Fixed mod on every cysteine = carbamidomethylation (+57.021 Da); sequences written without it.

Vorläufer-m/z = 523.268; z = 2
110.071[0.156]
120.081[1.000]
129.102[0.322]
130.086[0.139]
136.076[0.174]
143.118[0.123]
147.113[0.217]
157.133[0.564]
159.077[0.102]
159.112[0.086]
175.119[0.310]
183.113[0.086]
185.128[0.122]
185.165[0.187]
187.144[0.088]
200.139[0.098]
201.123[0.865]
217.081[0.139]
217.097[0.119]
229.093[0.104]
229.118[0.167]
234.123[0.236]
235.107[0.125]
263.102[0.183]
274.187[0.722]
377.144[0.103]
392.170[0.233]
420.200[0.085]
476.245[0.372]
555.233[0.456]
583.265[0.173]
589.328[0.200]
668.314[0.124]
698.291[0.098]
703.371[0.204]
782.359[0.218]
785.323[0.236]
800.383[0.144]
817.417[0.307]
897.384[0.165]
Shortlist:
* DLNNISDVR - 99%
Modified residues: none
Formula: C42H72N14O17
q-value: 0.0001
Protein: inorganic diphosphatase (ppa1b, Q568N9)
Location: 169-177
Organism: Danio rerio
Measured neutral mass: 1044.521 Da
Order taken from the database: D1-L2, S6-D7
Peaks accounted for:
m/z 175.119: y1
m/z 274.187: y2
m/z 476.245: y4
m/z 589.328: y5
m/z 703.371: y6
m/z 817.417: y7
m/z 229.118: b2
m/z 800.383: y7-NH3
m/z 201.123: a2

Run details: Organism(s): Danio rerio. Recorded for this sample: material: larval heads. Proteins were proteolysed with trypsin. Tandem mass spectra were obtained on Q Exactive. Processing: isotope clusters collapsed and converted to charge 1; other peaks left as measured.